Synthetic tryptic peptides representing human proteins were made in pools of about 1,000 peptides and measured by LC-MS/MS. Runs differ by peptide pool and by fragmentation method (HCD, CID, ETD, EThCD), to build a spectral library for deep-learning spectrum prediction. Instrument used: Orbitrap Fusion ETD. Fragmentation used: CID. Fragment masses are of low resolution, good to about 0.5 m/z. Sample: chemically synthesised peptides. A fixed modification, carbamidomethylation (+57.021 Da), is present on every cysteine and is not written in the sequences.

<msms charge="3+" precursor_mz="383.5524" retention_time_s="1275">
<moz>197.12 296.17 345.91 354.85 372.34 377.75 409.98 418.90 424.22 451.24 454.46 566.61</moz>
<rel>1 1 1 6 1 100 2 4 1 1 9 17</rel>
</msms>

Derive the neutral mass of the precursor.
1147.635 Da [(m/z − 1.00728) × 3].

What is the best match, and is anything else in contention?
QLAQEKYLR
How sure: very high

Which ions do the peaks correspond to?
y5²⁺ at 354.85, y6²⁺ at 418.90, y7²⁺ at 454.46, parent-H2O³⁺ at 377.75

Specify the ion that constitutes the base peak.
What appears at m/z 377.75 is parent-H2O³⁺, namely the whole peptide after loss of water.

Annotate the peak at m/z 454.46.
For m/z 454.46, the assignment is y7²⁺: the last 7 residues (AQEKYLR), charge 2+.